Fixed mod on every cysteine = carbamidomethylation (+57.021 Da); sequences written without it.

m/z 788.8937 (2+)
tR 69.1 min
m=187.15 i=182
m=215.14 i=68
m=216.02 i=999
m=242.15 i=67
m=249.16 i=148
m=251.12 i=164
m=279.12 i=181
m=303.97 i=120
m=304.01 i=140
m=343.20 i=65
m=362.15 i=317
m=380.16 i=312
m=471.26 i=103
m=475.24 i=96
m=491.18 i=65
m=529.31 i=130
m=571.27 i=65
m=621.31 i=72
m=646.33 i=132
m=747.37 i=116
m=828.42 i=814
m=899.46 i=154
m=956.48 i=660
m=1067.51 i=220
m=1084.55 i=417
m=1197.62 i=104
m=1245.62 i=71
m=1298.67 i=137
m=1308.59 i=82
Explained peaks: 828.42: y8; 956.48: y10; 1084.55: y11; 362.15: b3-H2O; 380.16: b3; 1067.51: y11-NH3; 187.15: internal-TI-CO; 279.12: b2; 251.12: a2; 899.46: y9; 1298.67: y13; 529.31: y5; 1197.62: y12; 475.24: b4-H2O; 621.31: b5; 215.14: internal-TI; 242.15: internal-IQ; 343.20: internal-TIQ
Matches:
1) MFTIQGAPSDSGPLR (confidence 0.99)
Theoretical neutral mass: 1575.7715 Da; Mass error: +0.8 ppm; Bonds covered: 7 of 14; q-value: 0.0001; Protein: Amphiphysin isoform X1 (amph, A0A8M3AXC2); Position in protein: 242-256; Organism: Danio rerio; Neutral mass: 1575.773 Da

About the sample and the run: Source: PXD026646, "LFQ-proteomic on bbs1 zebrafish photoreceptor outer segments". The sample is from Danio rerio. Proteins were proteolysed with trypsin. The measurements used Q Exactive HF as the mass spectrometer and HCD for fragmentation.